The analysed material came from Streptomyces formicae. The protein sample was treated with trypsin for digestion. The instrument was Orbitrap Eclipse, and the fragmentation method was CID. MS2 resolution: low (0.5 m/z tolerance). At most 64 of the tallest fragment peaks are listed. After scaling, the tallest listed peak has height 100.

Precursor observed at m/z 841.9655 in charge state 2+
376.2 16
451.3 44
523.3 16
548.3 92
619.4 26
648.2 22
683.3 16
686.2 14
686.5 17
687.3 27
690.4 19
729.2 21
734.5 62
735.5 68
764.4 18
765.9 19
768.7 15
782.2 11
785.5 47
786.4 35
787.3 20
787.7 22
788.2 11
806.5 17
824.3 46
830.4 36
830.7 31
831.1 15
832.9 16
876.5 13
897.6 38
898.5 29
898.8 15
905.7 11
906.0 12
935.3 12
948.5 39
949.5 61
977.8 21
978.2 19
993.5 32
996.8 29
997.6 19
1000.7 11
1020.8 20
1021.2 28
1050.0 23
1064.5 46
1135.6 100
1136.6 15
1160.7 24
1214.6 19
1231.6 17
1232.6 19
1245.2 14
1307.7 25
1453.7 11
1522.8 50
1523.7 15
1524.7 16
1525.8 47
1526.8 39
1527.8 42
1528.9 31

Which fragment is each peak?
451.3 -> y(1); 548.3 -> y(2); 619.4 -> y(3); 690.4 -> y(4); 1231.6 -> y(8); 683.3 -> b(3); 830.4 -> b(4); 993.5 -> b(5); 1064.5 -> b(6); 1135.6 -> b(7); 1232.6 -> b(8); 1214.6 -> b(8)-H2O or y(8)-NH3; 832.9 -> p-H2O++; 1136.6 -> b(7) 13C

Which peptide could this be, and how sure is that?
(tmtpro)-FC(cam)AFYAAPK(tmtpro)
Certainty: highly likely, 95%

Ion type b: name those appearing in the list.
b3, b4, b5, b6, b7 and b8.